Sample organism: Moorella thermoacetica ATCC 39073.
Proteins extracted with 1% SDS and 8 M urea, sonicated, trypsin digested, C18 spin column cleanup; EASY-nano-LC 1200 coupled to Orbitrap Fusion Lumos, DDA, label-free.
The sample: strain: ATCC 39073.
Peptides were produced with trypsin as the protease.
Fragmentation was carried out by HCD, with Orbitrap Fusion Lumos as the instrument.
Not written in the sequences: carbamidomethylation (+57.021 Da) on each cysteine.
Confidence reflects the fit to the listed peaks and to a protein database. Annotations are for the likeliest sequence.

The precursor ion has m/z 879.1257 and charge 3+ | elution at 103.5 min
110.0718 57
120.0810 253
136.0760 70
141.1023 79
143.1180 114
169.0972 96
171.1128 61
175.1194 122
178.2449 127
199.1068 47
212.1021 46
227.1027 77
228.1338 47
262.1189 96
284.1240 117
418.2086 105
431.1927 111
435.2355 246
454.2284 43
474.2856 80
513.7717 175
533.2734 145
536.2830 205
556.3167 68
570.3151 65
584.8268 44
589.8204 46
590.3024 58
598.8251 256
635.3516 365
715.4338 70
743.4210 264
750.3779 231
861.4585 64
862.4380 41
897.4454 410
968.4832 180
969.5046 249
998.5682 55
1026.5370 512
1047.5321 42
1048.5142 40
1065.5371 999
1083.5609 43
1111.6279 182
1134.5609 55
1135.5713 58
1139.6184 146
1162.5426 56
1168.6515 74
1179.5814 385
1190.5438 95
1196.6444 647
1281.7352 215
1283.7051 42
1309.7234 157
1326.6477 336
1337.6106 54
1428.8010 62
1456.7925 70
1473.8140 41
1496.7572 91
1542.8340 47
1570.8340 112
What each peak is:
y1 +R 175.1194
y3 +PY 435.2355
y4 +T 536.2830
y5 +V 635.3516
y6 +D 750.3779
y7 +F 897.4454
y8 +A 968.4832
y9 +P 1065.5371
y9++ 533.2734
y10 +N 1179.5814
y11 +F 1326.6477
y13 +GI 1496.7572
b4 474.2856
b7 +PTA 743.4210
b10 +PEG 1026.5370
b10++ 513.7717
b11 +I 1139.6184
b11++ 570.3151
b12 +G 1196.6444
b12++ 598.8251
b13 +I 1309.7234
b14 +F 1456.7925
b15 +N 1570.8340
y3-NH3 418.2086
y9-H2O 1047.5321
y9-NH3 1048.5142
b12-H2O++ 589.8204
b17-NH3++ 861.4585
a11 1111.6279
a12 1168.6515
a13 1281.7352
a14 1428.8010
a15 1542.8340
internal AP-CO 141.1023
internal GL-CO 143.1180
internal AP 169.0972
internal GL 171.1128
internal PT 199.1068
internal NP 212.1021
internal PE 227.1027
internal GIG 228.1338
internal FN 262.1189
internal PEG 284.1240
internal PAFD 431.1927
internal PEGIG 454.2284
Imm-F 120.0810
Imm-Y 136.0760
Interpretation: FGLRPTAPEGIGIFNPAFDVTPYR
Match confidence: secure, 99%
Lower-ranked matches: none
Mods: none
Formula: C124H183N31O33
Precursor mass error: -1.6 ppm
Matched intensity: 87%
Bond coverage: 15 of 23
Measured neutral mass: 2634.355 Da
Cleavage: one end was not made by the enzyme
Order not shown by the fragments: F1-R4, P5-A7, P8-G10, P22-Y23